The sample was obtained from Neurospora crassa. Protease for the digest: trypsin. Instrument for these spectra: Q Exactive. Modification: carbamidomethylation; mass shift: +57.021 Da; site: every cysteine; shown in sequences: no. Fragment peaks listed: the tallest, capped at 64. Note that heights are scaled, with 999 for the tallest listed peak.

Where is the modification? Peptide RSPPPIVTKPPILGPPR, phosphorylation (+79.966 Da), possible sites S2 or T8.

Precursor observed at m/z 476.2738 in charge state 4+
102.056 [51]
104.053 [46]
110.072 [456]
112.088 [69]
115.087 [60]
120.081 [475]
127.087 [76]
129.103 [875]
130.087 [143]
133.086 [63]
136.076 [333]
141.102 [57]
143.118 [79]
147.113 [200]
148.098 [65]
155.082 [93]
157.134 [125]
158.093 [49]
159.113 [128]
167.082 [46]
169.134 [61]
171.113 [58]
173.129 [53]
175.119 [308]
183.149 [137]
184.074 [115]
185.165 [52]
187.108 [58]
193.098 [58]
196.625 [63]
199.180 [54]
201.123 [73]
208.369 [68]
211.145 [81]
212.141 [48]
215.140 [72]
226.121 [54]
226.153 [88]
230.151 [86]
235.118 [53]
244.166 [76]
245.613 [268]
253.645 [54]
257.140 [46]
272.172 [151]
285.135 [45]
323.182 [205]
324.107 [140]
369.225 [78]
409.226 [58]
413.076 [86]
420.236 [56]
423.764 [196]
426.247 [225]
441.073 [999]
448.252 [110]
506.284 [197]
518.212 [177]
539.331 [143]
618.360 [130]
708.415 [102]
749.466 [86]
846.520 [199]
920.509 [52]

The site of modification is S2; the peptide is RS(ph)PPPIVTKPPILGPPR. The observation of b2 at 324.107 and b4 at 518.212 is consistent with S2 and inconsistent with T8.

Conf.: very strong, 99%
Peak annotations: {"R-NH3 immonium": 112.088, "y1-NH3": 158.093, "y1": 175.119, "y2": 272.172, "b3-H3PO4": 323.182, "b2": 324.107, "y3": 369.225, "b4-H3PO4": 420.236, "y8++": 423.764, "y4": 426.247, "b4": 518.212, "y5": 539.331, "y7": 749.466, "y8": 846.520}